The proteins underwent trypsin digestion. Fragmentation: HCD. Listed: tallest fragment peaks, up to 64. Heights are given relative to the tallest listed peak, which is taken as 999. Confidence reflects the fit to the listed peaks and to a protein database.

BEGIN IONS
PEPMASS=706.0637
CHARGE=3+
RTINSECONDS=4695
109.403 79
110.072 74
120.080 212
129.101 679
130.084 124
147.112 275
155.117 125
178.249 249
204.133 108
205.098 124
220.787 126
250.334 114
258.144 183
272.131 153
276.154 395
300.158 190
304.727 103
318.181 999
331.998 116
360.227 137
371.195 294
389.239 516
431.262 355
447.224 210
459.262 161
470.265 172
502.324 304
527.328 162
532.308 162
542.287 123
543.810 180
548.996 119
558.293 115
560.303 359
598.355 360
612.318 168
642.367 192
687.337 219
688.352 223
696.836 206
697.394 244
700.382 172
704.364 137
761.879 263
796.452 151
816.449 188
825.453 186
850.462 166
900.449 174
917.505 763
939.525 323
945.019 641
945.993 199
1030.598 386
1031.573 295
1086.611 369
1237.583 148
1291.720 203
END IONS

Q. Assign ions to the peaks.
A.
120.080,immonium F
130.084,y1-17
147.112,y1
300.158,int. VAE
360.227,y3
371.195,int. AEVA
459.262,y8^2
470.265,b9^2
527.328,b5
543.810,b10^2
598.355,b6
642.367,b12-17^2
700.382,prec-17^3
816.449,y7
917.505,y8
939.525,b9
945.019,y17^2
1030.598,y9
1086.611,b10
1291.720,y11

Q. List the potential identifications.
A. KVAEVAVQNFITNDKVNVK (prob. 0.99)

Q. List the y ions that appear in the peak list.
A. y1, y3, y7, y8, y9, y11 and y17.